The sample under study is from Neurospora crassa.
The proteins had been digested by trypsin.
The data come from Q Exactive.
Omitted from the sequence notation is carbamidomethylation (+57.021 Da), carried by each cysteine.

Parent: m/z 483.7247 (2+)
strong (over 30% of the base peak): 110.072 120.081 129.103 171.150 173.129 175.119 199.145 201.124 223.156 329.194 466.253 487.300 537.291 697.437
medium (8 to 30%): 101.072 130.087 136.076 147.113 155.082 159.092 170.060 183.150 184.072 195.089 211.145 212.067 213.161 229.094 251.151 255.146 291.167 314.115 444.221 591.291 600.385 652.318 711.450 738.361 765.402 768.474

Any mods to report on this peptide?
Negative.

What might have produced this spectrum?
1. NNFFDGPR 0.99

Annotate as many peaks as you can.
329.194 y3, 120.081 immonium F, 175.119 y1, 591.291 y5, 444.221 y4, 212.067 b2-NH3, 738.361 y6, 229.094 b2, 255.146 y2-NH3

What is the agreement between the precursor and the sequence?
The m/z should be 483.7250 in theory, so the error is -0.7 ppm.

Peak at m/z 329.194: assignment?
Peak at m/z 329.194, assigned y3: the last 3 residues (GPR), charge 1+.

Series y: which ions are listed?
y1, y3, y4, y5 and y6.

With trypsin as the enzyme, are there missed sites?
Missed cleavages: none.